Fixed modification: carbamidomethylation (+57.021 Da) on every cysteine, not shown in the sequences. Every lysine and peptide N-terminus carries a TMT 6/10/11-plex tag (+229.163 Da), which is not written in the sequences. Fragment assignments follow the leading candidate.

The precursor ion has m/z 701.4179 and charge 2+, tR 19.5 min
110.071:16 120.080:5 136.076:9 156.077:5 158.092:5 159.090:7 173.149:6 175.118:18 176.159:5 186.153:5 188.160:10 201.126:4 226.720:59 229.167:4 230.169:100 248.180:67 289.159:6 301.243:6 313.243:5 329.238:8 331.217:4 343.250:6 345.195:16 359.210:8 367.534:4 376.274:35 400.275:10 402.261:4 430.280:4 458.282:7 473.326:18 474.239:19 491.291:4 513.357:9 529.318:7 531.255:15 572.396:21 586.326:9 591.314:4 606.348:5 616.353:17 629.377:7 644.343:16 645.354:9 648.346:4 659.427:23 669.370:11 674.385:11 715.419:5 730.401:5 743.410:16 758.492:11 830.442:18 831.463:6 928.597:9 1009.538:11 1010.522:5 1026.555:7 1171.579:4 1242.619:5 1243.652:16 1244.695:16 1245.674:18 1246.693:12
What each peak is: 230.169: tag ion | 376.274: y1 | 659.427: y4 | 572.396: y3 | 474.239: b2 | 830.442: b6 | 616.353: a4 | 644.343: b4 | 743.410: b5 | 531.255: b3 | 758.492: y5 | 928.597: y7 | 645.354: b4 M+1 | 359.210: b1 | 1026.555: b8 | 715.419: a5 | 331.217: a1
Putative peptide: EDGIVSPVK (confident, 99%)
Modified residues: only the fixed ones; Chemical formula: C57[13C]8H110N12[15N]2O19; Calculated monoisotopic mass: 1400.8281 Da; Precursor mass error: -4.9 ppm; Matched intensity: 41%; Cleavages seen: 7 of 8; Measured neutral mass: 1400.821 Da; Order not shown by the fragments: P7-V8

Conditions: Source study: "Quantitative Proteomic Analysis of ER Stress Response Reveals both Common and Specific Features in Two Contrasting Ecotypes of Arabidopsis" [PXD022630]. Sampled organism(s): Arabidopsis thaliana. Experimental condition: material: whole seedlings. Protease for the digest: trypsin. The measurements used Q Exactive as the mass spectrometer and HCD for fragmentation.